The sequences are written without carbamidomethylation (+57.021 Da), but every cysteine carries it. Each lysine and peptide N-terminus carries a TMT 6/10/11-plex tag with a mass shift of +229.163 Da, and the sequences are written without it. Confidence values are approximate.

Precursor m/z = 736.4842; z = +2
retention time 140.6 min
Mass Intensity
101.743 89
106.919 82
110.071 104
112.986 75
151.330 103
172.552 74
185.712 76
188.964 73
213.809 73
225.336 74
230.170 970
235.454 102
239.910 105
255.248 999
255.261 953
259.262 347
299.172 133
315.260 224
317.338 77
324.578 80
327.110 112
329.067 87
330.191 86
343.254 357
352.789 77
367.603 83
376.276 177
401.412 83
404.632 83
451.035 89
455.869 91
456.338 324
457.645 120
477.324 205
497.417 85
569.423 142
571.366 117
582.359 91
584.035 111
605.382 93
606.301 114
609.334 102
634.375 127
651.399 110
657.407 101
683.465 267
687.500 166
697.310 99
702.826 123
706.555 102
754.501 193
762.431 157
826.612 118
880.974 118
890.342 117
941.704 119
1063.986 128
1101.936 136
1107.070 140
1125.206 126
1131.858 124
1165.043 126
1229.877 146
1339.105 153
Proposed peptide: ILLNALQTK [firm]
PTMs: only the fixed ones; Theoretical neutral mass: 1470.9539 Da; Error: -0.1 ppm; Share of listed intensity explained: 28%; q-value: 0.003; Protein match: C1q domain-containing protein (MGAL_10B022696, A0A8B6BM86); Residues: 82-90; Taxon: Mytilus galloprovincialis; Order taken from the database: none
What each peak is: 376.276: y1, 477.324: y2, 605.382: y3, 343.254: b1, 456.338: b2, 569.423: b3, 683.465: b4, 754.501: b5, 315.260: a1, 230.170: whole tag

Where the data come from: Sample source (organism): Mytilus galloprovincialis. Sample details: run type: fraction series; material: hemocytes; tmt mix: 5 control and 5 Vibrio splendidus infected pools; fraction: high pH fraction 8. The peptides result from digestion with trypsin. Run on LTQ Orbitrap Elite.